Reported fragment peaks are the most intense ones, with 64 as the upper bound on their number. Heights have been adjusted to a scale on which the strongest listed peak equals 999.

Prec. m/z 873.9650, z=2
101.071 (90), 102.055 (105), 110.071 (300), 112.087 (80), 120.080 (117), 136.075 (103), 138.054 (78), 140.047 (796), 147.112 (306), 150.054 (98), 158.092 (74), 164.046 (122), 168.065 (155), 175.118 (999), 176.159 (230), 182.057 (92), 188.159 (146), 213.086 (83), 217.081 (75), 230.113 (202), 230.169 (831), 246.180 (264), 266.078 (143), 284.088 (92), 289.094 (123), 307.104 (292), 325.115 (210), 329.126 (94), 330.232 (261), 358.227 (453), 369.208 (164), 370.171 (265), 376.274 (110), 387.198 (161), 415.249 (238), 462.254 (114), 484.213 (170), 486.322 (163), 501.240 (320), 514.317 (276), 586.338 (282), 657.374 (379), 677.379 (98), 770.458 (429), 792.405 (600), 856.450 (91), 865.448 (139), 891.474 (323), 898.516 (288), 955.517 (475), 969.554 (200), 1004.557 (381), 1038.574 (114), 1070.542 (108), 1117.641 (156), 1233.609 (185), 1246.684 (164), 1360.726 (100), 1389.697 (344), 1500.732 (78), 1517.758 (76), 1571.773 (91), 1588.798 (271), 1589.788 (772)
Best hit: [TMT6plex]-QGVYDVLLENPDR
Confidence: 0.99
Modifications: a TMT 6/10/11-plex tag on the N-terminus; Elemental formula: C74[13C]4H124N19[15N]O25; Share of listed intensity explained: 52%; Bonds covered: 11 of 12; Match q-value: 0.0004; Protein match: Uncharacterized protein (NEMVEDRAFT_v1g199564, A7RN39); Position in protein: 738-750; Observed mass: 1745.915 Da
Interpreted peaks: 175.118 = y1, 387.198 = y3, 501.240 = y4, 856.450 = y7, 955.517 = y8, 1070.542 = y9, 1233.609 = y10, 1389.697 = y12, 358.227 = b1, 415.249 = b2, 514.317 = b3, 677.379 = b4, 792.405 = b5, 891.474 = b6, 1004.557 = b7, 1117.641 = b8, 1246.684 = b9, 1360.726 = b10, 158.092 = y1-NH3, 370.171 = y3-NH3, 484.213 = y4-NH3, 330.232 = a1, 486.322 = a3, 865.448 = parent-NH3++, 213.086 = PD internal, 101.071 = Imm-Q, 102.055 = Imm-E, 112.087 = Imm-R-NH3, 136.075 = Imm-Y, 230.169 = intact tag

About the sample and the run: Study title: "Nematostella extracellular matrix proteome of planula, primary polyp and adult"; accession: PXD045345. Species sampled: Nematostella vectensis. Proteolytic enzyme: trypsin. The instrument used was Q Exactive.